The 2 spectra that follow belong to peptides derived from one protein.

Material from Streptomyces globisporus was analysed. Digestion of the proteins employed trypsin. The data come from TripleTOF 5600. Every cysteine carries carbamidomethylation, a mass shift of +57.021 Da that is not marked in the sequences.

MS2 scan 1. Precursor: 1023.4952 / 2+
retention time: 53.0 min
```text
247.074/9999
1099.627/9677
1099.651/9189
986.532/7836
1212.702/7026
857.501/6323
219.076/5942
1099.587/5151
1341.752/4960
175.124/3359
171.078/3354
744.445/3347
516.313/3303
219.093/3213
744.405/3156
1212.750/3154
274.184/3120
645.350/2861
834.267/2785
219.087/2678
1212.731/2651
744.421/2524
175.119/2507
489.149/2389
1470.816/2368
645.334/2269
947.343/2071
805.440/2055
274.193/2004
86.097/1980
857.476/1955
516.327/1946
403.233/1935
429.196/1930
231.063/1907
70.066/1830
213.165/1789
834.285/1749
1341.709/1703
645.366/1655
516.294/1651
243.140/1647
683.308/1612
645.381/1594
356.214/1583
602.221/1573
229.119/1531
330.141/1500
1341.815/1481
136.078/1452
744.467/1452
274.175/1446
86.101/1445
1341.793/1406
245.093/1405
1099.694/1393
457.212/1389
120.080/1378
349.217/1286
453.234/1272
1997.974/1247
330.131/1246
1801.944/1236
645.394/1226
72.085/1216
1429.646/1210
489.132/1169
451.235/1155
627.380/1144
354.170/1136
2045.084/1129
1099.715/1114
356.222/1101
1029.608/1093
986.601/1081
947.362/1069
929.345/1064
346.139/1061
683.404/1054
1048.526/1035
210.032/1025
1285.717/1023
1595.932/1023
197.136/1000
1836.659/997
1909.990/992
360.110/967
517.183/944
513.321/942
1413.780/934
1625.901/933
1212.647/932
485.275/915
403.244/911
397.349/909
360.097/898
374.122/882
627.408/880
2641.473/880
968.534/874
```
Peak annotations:
- 175.119: y1 +R
- 274.184: y2 +V
- 403.233: y3 +E
- 516.313: y4 +L
- 645.350: y5 +E
- 744.421: y6 +V
- 857.501: y7 +L
- 986.532: y8 +E
- 1099.627: y9 +L
- 1212.731: y10 +I
- 1341.752: y11 +E
- 1470.816: y12 +E
- 247.074: b2 +DM
- 346.139: b3 +V
- 834.285: b7
- 947.362: b8 +I
- 968.534: y8-H2O
- 485.275: y8-NH3++
- 929.345: b8-H2O
- 219.076: a2
- 356.214: internal EIL
- 86.097: immonium L/I
Peptide: DMVDDEEILELVELEVR (99%)

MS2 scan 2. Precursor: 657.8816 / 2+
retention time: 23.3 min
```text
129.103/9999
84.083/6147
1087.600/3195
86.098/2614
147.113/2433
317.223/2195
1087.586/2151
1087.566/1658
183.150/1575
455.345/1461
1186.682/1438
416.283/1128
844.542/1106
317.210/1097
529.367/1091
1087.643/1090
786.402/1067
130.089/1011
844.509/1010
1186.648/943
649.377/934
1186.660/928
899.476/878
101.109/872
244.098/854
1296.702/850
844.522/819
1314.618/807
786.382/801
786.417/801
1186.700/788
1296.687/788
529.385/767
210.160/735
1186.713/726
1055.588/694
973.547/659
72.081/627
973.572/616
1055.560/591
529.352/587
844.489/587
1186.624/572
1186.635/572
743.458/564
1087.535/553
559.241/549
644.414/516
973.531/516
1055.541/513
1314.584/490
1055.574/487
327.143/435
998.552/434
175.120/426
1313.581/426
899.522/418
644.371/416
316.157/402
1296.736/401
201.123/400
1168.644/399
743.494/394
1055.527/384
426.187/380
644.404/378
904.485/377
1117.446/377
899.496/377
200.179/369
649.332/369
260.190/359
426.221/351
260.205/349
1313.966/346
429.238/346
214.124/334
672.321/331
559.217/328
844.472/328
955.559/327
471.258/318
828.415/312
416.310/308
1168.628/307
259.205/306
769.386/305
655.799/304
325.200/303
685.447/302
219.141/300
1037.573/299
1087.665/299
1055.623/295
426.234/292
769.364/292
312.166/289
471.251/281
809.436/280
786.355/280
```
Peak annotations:
- 147.113: y1 +K
- 317.223: y3 +GI
- 416.283: y4 +V
- 529.367: y5 +I
- 644.404: y6 +D
- 743.458: y7 +V
- 844.509: y8 +T
- 973.547: y9 +E
- 1087.600: y10 +N
- 1186.660: y11 +V
- 471.258: b4
- 786.402: b7 +TVD
- 899.476: b8 +I
- 998.552: b9 +V
- 1055.574: b10 +G
- 1168.644: b11 +I
- 129.103: y1-H2O
- 955.559: y9-H2O
- 210.160: b2-H2O
- 769.364: b7-NH3
- 1037.573: b10-H2O
- 101.109: a1
- 200.179: a2
- 649.377: parent-NH3++
- 72.081: immonium V
- 86.098: immonium L/I
Peptide: KVNETVDIVGIK (99%)

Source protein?
Elongation factor Tu (tuf, A0ABN8UYK9).

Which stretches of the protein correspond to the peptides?
DMVDDEEILELVELEVR (141-157), KVNETVDIVGIK (240-251).

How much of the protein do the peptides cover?
Residues covered: 29; residues in the protein: 397; coverage: 7%.